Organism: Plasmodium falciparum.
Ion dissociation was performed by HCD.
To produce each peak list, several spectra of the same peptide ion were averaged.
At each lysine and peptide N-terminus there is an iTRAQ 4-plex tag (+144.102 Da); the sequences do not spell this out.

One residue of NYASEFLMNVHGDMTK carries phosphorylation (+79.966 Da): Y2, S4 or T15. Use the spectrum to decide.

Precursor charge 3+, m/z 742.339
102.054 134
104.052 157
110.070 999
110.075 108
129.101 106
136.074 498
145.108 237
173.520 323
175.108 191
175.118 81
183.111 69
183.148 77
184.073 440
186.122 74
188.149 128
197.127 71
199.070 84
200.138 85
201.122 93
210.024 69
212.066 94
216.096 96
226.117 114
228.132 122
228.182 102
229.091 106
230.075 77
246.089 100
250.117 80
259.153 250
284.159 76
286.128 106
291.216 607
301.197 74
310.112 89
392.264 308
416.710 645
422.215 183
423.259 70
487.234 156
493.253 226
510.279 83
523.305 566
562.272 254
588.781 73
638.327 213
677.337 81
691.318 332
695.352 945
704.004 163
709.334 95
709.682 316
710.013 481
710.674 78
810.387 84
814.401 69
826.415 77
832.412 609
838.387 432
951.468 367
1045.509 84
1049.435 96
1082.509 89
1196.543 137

The site is S4: NYAS[Phospho]EFLMNVHGDMTK. Ion evidence (b2 at 422.215 and b3 at 493.253) fits S4, not Y2. Checked against y6^2 at 416.710, y5 at 695.352 and y6 at 832.412: S4 fits, no fit for T15.

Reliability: 99%
Assignments: {"291.22": "y1 +K", "392.26": "y2 +T", "523.31": "y3 +M", "638.33": "y4 +D", "695.35": "y5 +G", "832.41": "y6 +H", "416.71": "y6^2", "1045.51": "y8 +NV", "588.78": "y9^2 +M", "259.15": "b1 +N", "422.22": "b2 +Y", "493.25": "b3 +A", "1049.44": "b7", "677.34": "y5-18", "814.40": "y6-18", "562.27": "b4-98", "691.32": "b5-98", "838.39": "b6-98", "951.47": "b7-98", "1082.51": "b8-98", "1196.54": "b9-98", "709.68": "precursor-98^3", "246.09": "MN internal", "310.11": "HGD internal", "102.05": "imm. E", "104.05": "imm. M", "110.07": "imm. H", "136.07": "imm. Y", "145.11": "cleaved tag", "710.01": "precursor-98^3 M+1"}